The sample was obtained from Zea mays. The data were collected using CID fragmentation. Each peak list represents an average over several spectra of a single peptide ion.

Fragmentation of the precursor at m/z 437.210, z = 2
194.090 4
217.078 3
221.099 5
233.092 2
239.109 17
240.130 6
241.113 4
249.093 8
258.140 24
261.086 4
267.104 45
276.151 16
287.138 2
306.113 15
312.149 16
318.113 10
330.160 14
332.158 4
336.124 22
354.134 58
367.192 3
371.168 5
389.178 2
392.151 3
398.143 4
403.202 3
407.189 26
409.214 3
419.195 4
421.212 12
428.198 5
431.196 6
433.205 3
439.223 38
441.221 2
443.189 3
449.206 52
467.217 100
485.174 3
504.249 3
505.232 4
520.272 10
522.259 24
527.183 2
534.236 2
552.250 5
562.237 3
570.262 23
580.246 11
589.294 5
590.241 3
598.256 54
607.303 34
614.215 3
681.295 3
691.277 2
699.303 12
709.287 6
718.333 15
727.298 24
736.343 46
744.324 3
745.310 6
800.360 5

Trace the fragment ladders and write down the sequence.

Given a precursor m/z of 437.210 and a charge of 2+, the neutral mass equals 872.405 Da.

The y series goes from the C-terminus, and its starting value is water plus a proton (19.018):
y2 276.151: +257.133 = a mass that would fit A + W, or E + K, or R + T
y3 407.189: +131.038 = M
y4 520.272: +113.083 = L/I
y5 607.303: +87.031 = S
y6 736.343: +129.040 = E
Spacing between the final y ion and MH+: 137.07 = H

Here is the b series, read from the N-terminus and starting from a proton (1.007):
b2 267.104: +266.097 = a mass that would fit E + H
b3 354.134: +87.030 = S
b4 467.217: +113.083 = L/I
b5 598.256: +131.039 = M
b6 727.298: +129.042 = E
From the last b ion to the whole peptide (MH+, less water): 128.10 = K

HESLMEK matches; calculated mass 872.406 Da. Telling L from I takes more than these masses.

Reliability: near certain
Matched peaks: internal ES at 217.078, internal ME-CO at 233.092, a2 at 239.109, b2-H2O at 249.093, y2-H2O at 258.140, internal ME at 261.086, b2 at 267.104, y2 at 276.151, internal ESL-H2O at 312.149, internal ESL at 330.160, internal SLM at 332.158, b3-H2O at 336.124, b3 at 354.134, y3-H2O at 389.178, y3 at 407.189, prec-H2O 2+ at 428.198, a4 at 439.223, b4-H2O at 449.206, b4 at 467.217, y4 at 520.272, a5 at 570.262, b5-H2O at 580.246, y5-H2O at 589.294, b5 at 598.256, y5 at 607.303, a6 at 699.303, b6-H2O at 709.287, y6-H2O at 718.333, b6 at 727.298, y6 at 736.343